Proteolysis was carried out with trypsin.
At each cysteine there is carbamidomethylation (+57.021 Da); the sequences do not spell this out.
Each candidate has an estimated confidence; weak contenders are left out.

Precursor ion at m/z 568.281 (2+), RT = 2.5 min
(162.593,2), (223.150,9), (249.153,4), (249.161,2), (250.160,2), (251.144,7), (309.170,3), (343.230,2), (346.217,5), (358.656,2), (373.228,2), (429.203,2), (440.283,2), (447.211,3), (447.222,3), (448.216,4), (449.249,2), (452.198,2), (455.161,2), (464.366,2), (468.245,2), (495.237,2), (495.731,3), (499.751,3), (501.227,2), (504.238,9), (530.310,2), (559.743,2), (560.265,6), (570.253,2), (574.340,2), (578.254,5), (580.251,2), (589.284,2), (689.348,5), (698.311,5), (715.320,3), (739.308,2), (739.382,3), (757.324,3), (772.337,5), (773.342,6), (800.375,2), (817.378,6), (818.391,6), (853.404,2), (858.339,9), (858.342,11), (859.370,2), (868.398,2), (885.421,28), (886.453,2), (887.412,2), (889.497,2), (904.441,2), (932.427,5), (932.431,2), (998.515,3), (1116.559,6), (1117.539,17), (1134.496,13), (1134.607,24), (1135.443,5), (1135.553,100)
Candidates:
1. HILGHMENGK | 0.50
2. HIIGHMENGK | 0.50
These differ only by I and L, which have the same mass.
Precursor neutral mass: 1134.547 Da
Ion assignments for the leading candidate: 447.222: y4, 578.254: y5, 715.320: y6, 772.337: y7, 885.421: y8, 998.515: y9, 499.751: y9^2, 689.348: b6, 818.391: b7, 932.431: b8, 495.237: b9^2, 429.203: y4-H2O, 868.398: y8-NH3, 346.217: b3-H2O, 800.375: b7-H2O, 904.441: a8